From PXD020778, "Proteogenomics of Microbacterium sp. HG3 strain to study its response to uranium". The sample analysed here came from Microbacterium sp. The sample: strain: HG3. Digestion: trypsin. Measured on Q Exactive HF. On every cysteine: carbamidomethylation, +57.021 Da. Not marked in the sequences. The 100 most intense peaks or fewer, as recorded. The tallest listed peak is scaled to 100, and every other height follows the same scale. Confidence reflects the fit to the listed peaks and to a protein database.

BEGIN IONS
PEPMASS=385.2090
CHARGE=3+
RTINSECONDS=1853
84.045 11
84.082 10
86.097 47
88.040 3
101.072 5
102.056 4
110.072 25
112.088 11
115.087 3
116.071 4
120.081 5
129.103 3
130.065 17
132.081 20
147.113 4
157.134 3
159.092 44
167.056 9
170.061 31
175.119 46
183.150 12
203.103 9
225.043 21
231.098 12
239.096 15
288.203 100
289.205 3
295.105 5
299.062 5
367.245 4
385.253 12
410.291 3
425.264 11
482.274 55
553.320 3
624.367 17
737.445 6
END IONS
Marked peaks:
- y1 +R, 175.119
- y2 +L, 288.203
- y3 +H, 425.264
- y4 +Q, 553.320
- y5 +A, 624.367
- y6 +L, 737.445
- int TE-CO, 203.103
- int TE, 231.098
- imm E-H2O, 84.045
- imm L/I, 86.097
- imm Q, 101.072
- imm E, 102.056
- imm H, 110.072
- imm R-NH3, 112.088
- imm W, 159.092
- y2 isotope, 289.205
Match: WTELAQHLR
Estimated probability: 0.99
Alternative assignments: n/a
Calculated monoisotopic mass: 1152.6040 Da
Share of listed intensity explained: 59%
Backbone bonds with an ion: 6 of 8